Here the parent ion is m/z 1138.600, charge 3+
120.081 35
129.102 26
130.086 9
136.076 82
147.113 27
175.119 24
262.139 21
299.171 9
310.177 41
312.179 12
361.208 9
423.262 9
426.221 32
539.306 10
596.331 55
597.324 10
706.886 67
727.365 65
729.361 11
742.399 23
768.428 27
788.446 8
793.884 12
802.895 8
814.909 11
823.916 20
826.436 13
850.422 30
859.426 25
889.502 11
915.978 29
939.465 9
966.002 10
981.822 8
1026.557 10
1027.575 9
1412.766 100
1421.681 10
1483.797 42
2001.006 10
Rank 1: ALGGLGSGFASNREELSALVAPAFAHTSQVLVDK as its M+1 isotope
Assignment confidence: 90%
Other contenders: nothing close
Theoretical neutral mass: 3411.7787 Da
Share of listed intensity explained: 53%
Cleavages seen: 12 of 33
Taxon: Homo sapiens
Observed mass: 3412.778 Da (M+1 peak)
Assignments:
mz,ion
147.113,y1
262.139,y2
361.208,y3
788.446,y7
889.502,y8
1026.557,y9
1412.766,y13
706.886,y13++
1483.797,y14
742.399,y14++
299.171,b4
823.916,b17++
859.426,b18++
915.978,b19++
2001.006,b21
129.102,y1-H2O
130.086,y1-NH3
814.909,b17-H2O++
850.422,b18-H2O++
120.081,imm. F

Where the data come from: The sample material stems from Homo sapiens. The spectra were recorded with HCD fragmentation.